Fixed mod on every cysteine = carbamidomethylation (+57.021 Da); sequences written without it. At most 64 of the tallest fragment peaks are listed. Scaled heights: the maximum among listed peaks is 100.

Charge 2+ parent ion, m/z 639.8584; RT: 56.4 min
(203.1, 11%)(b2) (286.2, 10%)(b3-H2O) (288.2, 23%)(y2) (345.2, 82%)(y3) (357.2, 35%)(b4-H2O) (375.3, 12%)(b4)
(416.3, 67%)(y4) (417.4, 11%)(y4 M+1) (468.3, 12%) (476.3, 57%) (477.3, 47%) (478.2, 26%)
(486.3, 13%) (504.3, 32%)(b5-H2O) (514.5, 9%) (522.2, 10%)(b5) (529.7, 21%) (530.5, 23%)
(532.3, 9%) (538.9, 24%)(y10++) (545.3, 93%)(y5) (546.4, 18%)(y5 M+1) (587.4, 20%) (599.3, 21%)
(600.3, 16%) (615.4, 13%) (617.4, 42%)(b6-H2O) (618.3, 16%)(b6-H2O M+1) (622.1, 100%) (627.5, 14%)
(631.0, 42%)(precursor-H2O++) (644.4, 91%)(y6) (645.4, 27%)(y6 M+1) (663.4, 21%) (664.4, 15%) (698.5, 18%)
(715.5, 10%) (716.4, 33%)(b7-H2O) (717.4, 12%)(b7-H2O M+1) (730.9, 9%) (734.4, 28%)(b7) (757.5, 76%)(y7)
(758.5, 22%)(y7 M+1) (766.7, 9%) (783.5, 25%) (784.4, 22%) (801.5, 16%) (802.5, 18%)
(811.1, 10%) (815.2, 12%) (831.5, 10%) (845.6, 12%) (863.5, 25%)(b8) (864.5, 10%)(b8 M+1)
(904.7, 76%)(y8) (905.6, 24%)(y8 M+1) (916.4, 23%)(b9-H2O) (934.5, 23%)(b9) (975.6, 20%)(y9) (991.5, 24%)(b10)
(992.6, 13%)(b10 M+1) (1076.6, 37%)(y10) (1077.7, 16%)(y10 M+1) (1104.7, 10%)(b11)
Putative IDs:
1. TTTAFLVEAGLR (99%)
Calculated mass: 1277.6980 Da
Error: +3.4 ppm
Matched intensity: 65%
Taxon: Cutibacterium granulosum
Neutral mass: 1277.702 Da
Residues the ladder does not order: none

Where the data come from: The specimen is from Cutibacterium granulosum DSM 20700. Protein digestion was performed with trypsin. Setup: Orbitrap Fusion Lumos, CID. Expect fragment mass errors of up to 0.5 m/z.